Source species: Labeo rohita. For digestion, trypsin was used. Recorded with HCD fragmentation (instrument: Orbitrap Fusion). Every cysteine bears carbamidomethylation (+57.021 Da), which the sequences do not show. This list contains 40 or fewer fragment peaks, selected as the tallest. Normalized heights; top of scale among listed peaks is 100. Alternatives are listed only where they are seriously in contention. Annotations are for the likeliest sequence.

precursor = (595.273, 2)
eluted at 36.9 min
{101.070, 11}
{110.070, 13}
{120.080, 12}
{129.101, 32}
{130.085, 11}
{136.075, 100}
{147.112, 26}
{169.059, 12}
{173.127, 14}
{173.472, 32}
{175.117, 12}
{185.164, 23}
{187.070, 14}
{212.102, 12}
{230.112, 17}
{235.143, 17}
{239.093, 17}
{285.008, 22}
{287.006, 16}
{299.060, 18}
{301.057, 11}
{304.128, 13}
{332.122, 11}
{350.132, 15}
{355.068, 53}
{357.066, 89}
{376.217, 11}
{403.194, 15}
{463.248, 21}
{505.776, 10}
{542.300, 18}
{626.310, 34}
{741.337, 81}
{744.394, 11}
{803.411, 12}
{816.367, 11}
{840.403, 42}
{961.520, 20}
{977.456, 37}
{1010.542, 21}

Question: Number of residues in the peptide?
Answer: 10 residues long.

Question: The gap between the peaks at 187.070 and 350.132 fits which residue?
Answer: Gap 163.062: tyrosine (Y), residue mass 163.063.

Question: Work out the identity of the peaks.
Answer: 101.070 -> imm Q, 129.101 -> y1-H2O+, 130.085 -> y1-NH3+, 136.075 -> imm Y, 147.112 -> y1+, 169.059 -> b2-H2O+, 187.070 -> b2+, 332.122 -> b3-H2O+, 350.132 -> b3+, 376.217 -> y3+, 463.248 -> y4+, 626.310 -> y5+, 741.337 -> y6+, 840.403 -> y7+

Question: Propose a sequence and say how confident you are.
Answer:
1. EGYVDYSTQK, probability 99%

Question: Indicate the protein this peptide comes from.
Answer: H/ACA ribonucleoprotein complex subunit DKC1 (H4Q32_018982, A0ABQ8LJZ3), residues 511 to 520.

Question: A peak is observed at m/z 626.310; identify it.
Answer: The signal at m/z 626.310 corresponds to y5+, namely the last 5 residues (YSTQK), charge 1+.

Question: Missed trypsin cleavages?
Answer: No, none.

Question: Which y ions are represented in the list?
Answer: y1, y3, y4, y5, y6 and y7.